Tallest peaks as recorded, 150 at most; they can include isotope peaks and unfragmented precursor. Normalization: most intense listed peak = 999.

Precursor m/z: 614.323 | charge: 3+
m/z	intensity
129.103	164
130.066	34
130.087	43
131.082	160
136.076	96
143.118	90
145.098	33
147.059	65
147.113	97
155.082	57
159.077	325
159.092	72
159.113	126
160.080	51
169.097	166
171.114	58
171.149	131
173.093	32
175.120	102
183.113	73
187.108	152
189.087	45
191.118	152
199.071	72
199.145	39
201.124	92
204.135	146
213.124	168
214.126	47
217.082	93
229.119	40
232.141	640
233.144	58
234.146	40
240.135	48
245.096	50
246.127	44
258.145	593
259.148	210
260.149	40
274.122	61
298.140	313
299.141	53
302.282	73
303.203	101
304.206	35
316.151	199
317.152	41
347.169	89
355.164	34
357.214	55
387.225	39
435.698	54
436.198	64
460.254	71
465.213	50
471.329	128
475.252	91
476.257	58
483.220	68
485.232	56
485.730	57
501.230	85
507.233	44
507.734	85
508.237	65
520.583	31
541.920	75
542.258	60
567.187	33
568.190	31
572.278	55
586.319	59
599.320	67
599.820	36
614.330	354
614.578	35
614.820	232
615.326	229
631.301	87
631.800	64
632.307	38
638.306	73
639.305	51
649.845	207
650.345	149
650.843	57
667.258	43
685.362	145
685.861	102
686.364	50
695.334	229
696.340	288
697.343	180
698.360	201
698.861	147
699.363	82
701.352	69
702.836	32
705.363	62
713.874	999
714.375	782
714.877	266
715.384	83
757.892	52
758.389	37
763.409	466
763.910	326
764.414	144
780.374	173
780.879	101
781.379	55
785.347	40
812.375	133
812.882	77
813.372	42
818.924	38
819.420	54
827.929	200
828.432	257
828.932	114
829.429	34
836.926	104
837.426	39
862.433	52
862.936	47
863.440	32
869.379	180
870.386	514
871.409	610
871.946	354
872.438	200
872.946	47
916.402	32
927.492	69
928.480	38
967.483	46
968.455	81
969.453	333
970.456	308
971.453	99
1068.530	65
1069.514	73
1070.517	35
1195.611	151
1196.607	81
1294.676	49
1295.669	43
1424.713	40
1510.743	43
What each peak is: y1 +R = 175.120, y2 +G = 232.141, y3 +N[Deamidated] = 347.169, y4 +L = 460.254, y8 = 927.492, y10²⁺ +NR = 599.320, y11²⁺ +T = 649.845, y12²⁺ +A = 685.362, y13²⁺ +G = 713.874, y14²⁺ +V = 763.409, y15²⁺ +E = 827.929, b2 +VS = 187.108, b3 +E = 316.151, y13-NH3²⁺ = 705.363, y15-H2O²⁺ = 818.924, y15-NH3²⁺ = 819.420, y16-H2O²⁺ = 862.433, b2-H2O = 169.097, b3-H2O = 298.140, a2 = 159.113, y2 isotope = 233.144, b3-H2O isotope = 299.141, b3 isotope = 317.152, y10²⁺ isotope = 599.820, y11²⁺ isotope = 650.345, y11²⁺ 2nd isotope = 650.843, y12²⁺ isotope = 685.861, y12²⁺ 2nd isotope = 686.364, y13²⁺ isotope = 714.375, y13²⁺ 2nd isotope = 714.877, y13²⁺ 3rd isotope = 715.384, y14²⁺ isotope = 763.910, y14²⁺ 2nd isotope = 764.414, y15²⁺ isotope = 828.432, y15²⁺ 2nd isotope = 828.932, y15²⁺ 3rd isotope = 829.429, y16-H2O²⁺ isotope = 862.936, y16-H2O²⁺ 2nd isotope = 863.440
Best hit: VSEVGATNRPIQELN[Deamidated]GR [confident, 99%]
Mods: deamidation on N15
Calculated monoisotopic mass: 1839.9439 Da
Explained intensity: 37%
Backbone bonds with an ion: 11 of 16
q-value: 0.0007
Protein match: Carbonic anhydrase (Esi_0000_0144, D8LB10)
Organism: Ectocarpus siliculosus
Order not fixed by the main ion series: V1-S2, N8-R9, P10-E13

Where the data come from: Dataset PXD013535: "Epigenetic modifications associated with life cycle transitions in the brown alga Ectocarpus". In terms of species, the sample is from Ectocarpus siliculosus. Sample details: strain: Ec32; material: histones from isolated nuclei; extract: acid-extracted histones, SDS-PAGE gel band, protease digest. Cleaved with trypsin. The measurements used Q Exactive HF-X as the mass spectrometer and HCD for fragmentation.